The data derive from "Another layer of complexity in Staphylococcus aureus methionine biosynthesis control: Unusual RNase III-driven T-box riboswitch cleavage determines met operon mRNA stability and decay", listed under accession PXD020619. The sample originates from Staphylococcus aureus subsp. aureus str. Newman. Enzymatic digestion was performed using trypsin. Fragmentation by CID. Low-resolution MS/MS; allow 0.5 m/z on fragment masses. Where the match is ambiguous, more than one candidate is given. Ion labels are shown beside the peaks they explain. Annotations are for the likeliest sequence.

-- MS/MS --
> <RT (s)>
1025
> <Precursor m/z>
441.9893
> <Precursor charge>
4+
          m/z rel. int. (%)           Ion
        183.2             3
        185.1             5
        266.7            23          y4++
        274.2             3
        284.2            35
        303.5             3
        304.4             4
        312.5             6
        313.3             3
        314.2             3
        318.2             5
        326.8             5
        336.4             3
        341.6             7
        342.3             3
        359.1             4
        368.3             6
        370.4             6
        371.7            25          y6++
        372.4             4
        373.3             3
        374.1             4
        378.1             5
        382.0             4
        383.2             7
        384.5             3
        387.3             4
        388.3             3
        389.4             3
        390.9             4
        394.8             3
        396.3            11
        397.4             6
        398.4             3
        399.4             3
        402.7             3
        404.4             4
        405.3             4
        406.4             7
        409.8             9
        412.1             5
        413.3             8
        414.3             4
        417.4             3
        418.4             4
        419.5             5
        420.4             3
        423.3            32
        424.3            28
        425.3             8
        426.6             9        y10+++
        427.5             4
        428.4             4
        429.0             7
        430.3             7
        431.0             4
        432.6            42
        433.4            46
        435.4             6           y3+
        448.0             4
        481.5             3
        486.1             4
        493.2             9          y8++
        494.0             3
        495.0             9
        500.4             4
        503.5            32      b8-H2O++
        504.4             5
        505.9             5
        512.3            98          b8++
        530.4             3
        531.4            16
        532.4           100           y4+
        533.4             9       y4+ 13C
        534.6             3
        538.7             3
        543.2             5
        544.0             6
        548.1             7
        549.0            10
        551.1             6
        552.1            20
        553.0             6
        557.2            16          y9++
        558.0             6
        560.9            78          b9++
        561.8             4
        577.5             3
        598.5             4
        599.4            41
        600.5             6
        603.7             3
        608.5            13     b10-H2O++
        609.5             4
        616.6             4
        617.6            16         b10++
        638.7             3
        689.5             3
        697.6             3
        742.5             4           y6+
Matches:
1. NK[Label:13C(6)15N(2)]HTYQNEPLPNR[Label:13C(6)15N(4)]K[Label:13C(6)15N(2)] (99%)
PTMs: a heavy SILAC label on K2, a heavy SILAC label on R13 and a heavy SILAC label on K14
Calculated mass: 1763.9277 Da
Precursor error: +0.2 ppm
Intensity explained: 41%
Bond coverage: 7 of 13
Protein match: Uncharacterized protein (NWMN_1631, A0A0H3KH29)